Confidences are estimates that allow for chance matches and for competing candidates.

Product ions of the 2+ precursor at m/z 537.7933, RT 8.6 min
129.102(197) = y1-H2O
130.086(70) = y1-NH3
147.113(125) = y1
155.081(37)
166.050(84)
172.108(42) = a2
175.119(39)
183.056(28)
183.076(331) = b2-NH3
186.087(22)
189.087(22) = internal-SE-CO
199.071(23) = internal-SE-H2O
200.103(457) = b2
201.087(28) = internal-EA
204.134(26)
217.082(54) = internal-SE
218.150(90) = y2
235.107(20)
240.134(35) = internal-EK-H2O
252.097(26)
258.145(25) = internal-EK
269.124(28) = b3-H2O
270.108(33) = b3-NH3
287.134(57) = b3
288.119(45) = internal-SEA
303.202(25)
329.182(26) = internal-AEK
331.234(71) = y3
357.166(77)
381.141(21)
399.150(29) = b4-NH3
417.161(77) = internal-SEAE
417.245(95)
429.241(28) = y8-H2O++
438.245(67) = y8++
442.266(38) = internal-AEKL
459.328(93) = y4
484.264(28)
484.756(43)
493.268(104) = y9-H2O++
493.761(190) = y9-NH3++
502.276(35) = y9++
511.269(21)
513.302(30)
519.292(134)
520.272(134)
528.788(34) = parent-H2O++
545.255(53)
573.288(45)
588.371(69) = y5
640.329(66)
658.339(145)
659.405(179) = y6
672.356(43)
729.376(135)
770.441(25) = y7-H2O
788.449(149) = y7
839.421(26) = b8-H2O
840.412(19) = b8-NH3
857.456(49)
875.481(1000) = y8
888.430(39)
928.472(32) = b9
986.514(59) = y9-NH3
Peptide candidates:
  AQSEAEKLAK 0.99
PTMs: none
Monoisotopic mass: 1073.5717 Da
Precursor mass error: +0.3 ppm
Bonds covered: 9 of 9
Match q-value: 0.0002
Taxon: Homo sapiens
Stretches of unproven order: none

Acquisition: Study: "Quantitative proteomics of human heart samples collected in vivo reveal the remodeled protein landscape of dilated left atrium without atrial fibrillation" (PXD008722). The sample material stems from Homo sapiens. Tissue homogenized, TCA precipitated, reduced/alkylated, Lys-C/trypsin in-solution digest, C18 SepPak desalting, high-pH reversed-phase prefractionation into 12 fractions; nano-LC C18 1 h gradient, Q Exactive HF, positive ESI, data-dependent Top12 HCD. Sample conditions: material: right atrium biopsy; clinical group: mitral valve regurgitation; fraction: 9. The digest was prepared with trypsin. Note that fragmentation was by HCD.